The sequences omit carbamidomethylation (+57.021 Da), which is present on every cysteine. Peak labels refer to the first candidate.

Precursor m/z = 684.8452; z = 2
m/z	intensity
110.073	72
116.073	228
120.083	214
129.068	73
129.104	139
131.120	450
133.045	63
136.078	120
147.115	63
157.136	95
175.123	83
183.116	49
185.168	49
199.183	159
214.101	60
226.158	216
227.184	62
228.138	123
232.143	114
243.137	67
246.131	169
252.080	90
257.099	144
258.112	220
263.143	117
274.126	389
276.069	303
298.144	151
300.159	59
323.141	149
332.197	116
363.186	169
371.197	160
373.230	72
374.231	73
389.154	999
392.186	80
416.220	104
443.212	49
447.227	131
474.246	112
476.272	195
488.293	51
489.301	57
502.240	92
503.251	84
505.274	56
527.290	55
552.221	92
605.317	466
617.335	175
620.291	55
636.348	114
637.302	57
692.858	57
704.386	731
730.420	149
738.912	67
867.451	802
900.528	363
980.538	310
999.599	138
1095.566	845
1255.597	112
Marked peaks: 175.123 y1, 232.143 y2, 363.186 y3, 476.272 y4, 605.317 y5, 704.386 y6, 867.451 y7, 980.538 y8, 1095.566 y9, 1255.597 y10, 274.126 b2, 389.154 b3, 502.240 b4, 246.131 a2, 474.246 a4, 243.137 int EI, 263.143 int YV, 276.069 int CD, 392.186 int DLY, 505.274 int LYVE, 552.221 int CDLY, 133.045 imm C(cam), 136.078 imm Y
Best match: LCDLYVEIMGR (99%)
Molecular formula: C59H97N15O18S2 | Mass error: +13.2 ppm | Explained intensity: 57% | Bond coverage: 10 of 10 | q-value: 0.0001

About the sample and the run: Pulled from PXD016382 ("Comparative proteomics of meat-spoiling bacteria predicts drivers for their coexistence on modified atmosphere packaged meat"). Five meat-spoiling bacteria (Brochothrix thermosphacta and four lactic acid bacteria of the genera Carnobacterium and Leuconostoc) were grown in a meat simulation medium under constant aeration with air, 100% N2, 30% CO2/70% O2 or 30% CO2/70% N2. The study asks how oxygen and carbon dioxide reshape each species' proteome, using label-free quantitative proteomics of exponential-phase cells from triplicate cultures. The sample: material: bacterial cells; medium: meat simulation medium; time: exponential growth phase. The proteins were cleaved with trypsin. Acquired on Q Exactive HF-X with HCD.